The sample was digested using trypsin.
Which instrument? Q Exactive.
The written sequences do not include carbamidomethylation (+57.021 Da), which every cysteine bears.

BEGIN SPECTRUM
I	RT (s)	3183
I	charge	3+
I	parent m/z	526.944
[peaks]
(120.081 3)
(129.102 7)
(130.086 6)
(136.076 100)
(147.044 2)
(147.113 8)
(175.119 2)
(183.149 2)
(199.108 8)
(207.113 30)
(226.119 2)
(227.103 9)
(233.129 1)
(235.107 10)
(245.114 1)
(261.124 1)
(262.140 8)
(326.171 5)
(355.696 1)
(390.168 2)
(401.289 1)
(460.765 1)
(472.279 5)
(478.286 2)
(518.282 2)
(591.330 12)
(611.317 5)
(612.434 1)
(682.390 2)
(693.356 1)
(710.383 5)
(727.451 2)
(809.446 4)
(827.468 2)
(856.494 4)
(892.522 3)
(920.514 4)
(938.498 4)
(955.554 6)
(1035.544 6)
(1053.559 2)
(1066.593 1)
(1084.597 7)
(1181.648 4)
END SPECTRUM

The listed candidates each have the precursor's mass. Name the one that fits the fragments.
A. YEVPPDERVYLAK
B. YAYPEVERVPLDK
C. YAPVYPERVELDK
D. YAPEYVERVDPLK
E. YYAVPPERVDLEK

YAYPEVERVPLDK, choice B.

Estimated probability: 99%
Assigned peaks:
* 136.08 = immonium Y
* 207.11 = a2
* 591.33 = y10++
* 235.11 = b2
* 227.10 = internal-PE
* 147.11 = y1
* 262.14 = y2
* 199.11 = internal-PE-CO
* 129.10 = y1-H2O
* 1084.60 = y9
* 130.09 = y1-NH3
* 955.55 = y8
* 472.28 = y4
* 710.38 = internal-PEVERV
* 326.17 = internal-PEV
* 611.32 = internal-PEVER
* 1181.65 = y10
* 856.49 = y7
* 478.29 = y8++
* 390.17 = internal-YPE
* 727.45 = y6
* 233.13 = internal-YP-CO
* 261.12 = internal-YP
* 245.11 = y2-NH3
* 1066.59 = y9-H2O